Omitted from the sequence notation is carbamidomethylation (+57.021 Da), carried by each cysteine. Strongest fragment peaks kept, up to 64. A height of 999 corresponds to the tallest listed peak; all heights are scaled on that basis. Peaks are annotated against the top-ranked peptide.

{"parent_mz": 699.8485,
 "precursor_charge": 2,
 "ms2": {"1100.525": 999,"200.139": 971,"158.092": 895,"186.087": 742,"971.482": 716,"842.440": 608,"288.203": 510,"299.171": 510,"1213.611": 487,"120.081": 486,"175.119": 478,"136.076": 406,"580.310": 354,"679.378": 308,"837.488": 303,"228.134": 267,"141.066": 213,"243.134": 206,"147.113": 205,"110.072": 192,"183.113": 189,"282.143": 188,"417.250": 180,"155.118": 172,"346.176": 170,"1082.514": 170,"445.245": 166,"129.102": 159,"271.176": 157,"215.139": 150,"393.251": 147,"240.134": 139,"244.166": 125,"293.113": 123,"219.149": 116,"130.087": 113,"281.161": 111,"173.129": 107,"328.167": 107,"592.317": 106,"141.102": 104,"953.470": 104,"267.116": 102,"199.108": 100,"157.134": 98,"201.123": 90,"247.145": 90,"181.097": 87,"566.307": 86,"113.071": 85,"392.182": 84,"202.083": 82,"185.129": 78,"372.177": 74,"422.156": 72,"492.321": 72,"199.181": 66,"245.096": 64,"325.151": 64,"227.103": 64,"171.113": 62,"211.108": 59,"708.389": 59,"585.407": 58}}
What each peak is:
mz,ion
175.119,y1
288.203,y2
417.250,y3
580.310,y4
679.378,y5
842.440,y6
971.482,y7
1100.525,y8
1213.611,y9
186.087,b2
299.171,b3
953.470,y7-H2O
1082.514,y8-H2O
281.161,b3-H2O
282.143,b3-NH3
158.092,a2
271.176,a3
157.134,int AL-CO
185.129,int AL
215.139,int LE-CO
243.134,int LE
293.113,int EY
372.177,int LEE
392.182,int EYV
422.156,int EEY
136.076,imm(Y)
Candidates:
* NALEEYVYELR (99%)
Chemical formula: C63H95N15O21; Calculated mass: 1397.6827 Da; Intensity explained: 60%; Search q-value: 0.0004; Neutral mass: 1397.682 Da; Order not shown by the fragments: N1-A2

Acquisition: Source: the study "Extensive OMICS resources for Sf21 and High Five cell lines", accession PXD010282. Species in the dataset: Spodoptera frugiperda and Trichoplusia ni. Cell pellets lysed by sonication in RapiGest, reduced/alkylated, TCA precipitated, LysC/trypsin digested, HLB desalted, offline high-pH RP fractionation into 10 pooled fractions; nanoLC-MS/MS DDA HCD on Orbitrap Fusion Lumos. The sample: strain: Sf21; material: cells; extract: tryptic peptides, high pH reversed-phase prefractionated; method: MaxQuant Andromeda peak list, HCD FTMS. The enzyme used for digestion was trypsin. Charge deconvolution was applied to those fragments whose charge was readable.